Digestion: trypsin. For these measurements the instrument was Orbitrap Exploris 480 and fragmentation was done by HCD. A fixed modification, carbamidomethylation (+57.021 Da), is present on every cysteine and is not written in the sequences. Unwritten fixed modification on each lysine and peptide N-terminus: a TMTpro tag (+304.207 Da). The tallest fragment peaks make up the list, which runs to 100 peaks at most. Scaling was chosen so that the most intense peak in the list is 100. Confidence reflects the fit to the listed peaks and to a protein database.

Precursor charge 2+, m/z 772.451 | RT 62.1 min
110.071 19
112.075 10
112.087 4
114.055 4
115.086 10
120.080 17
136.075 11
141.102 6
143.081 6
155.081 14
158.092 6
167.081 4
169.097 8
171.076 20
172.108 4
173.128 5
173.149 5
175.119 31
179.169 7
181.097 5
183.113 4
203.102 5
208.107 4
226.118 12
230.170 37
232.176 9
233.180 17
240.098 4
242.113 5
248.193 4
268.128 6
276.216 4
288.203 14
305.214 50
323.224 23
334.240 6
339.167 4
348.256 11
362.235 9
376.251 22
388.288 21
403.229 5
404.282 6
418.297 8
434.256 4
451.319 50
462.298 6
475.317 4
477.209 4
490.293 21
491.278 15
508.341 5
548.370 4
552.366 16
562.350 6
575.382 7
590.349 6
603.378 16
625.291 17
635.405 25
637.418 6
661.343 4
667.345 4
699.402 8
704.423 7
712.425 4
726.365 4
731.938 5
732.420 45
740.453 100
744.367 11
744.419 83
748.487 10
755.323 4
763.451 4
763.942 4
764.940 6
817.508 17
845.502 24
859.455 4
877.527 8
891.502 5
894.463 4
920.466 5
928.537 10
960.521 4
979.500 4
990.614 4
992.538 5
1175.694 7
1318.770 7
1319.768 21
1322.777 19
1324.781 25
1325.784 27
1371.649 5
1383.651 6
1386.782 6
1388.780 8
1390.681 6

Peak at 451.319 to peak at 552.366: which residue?
Here the gap is 101.047, a match for threonine (T) with its residue mass of 101.048.

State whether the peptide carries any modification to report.
Yes, report oxidation on M6.

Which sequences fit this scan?
ANLEIM(+15.99)TK
Conf.: 99%

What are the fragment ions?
{"305.21": "intact tag", "348.26": "a1", "376.25": "b1", "451.32": "y1", "462.30": "a2", "490.29": "b2", "552.37": "y2", "575.38": "a3", "603.38": "b3", "635.41": "y3-CH4SO", "699.40": "y3", "704.42": "a4", "732.42": "b4", "740.45": "precursor-CH4SO++", "748.49": "y4-CH4SO", "763.45": "precursor-H2O++", "763.94": "precursor-NH3++", "817.51": "a5", "845.50": "b5", "877.53": "y5-CH4SO", "928.54": "b6-CH4SO", "990.61": "y6-CH4SO", "992.54": "b6"}

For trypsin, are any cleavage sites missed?
No site was missed.

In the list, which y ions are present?
y1, y2 and y3.